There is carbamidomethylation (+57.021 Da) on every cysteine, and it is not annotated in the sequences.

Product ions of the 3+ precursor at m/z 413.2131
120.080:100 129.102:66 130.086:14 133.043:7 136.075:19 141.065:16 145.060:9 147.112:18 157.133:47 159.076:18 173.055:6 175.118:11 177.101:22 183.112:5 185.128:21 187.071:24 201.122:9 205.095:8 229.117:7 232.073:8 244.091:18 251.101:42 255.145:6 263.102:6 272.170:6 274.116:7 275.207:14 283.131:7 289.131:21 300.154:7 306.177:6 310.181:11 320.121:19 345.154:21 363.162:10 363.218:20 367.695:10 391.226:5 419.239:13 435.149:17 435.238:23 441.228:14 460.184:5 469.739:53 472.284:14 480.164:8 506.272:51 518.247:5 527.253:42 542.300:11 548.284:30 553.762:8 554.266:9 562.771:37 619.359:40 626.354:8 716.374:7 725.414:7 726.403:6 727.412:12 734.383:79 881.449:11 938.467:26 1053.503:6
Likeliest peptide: IADGFDLACKK (near certain, 99%)
Modifications: only the fixed ones; Elemental formula: C54H88N14O17S; Monoisotopic mass: 1236.6173 Da; Error: +0.2 ppm; Bond coverage: 10 of 10; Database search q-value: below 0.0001; Source protein: T-complex protein 1 subunit epsilon (cct-5, P47209); Protein positions: 134-144; Taxon: Caenorhabditis elegans; Observed mass: 1236.617 Da; Stretches of unproven order: none
Peak annotations: 120.080: imm(F), 734.383: y6, 129.102: y1-H2O, 469.739: y8^2, 506.272: y4, 157.133: a2, 527.253: y9^2, 619.359: y5, 562.771: y10^2, 938.467: y8, 187.071: internal AD, 435.238: y3, 177.101: internal GF-CO, 185.128: b2, 289.131: internal CK, 320.121: internal DGF, 159.076: internal AD-CO, 244.091: internal ADG, 147.112: y1, 435.149: internal DGFD, 441.228: y7^2, 130.086: y1-NH3, 275.207: y2, 881.449: y7, 310.181: y5^2, 367.695: y6^2, 145.060: internal DG-CO, 554.266: y10-H2O^2 M+1, 201.122: internal DL-CO, 232.073: internal AC, 205.095: internal GF, 553.762: y10-H2O^2, 229.117: internal DL, 716.374: y6-H2O, 133.043: imm(C(cam)), 300.154: b3, 1053.503: y9, 173.055: internal DG, 263.102: internal FD, 460.184: internal DLAC, 518.247: y9-H2O^2

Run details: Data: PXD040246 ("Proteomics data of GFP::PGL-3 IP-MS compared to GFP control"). organism=Caenorhabditis elegans. Experimental condition: material: embryos; treatment: heat stress (26 °C); extract: GFP-Trap immunoprecipitation. The protease used was trypsin. Instrument and fragmentation method: Orbitrap Exploris 480, HCD.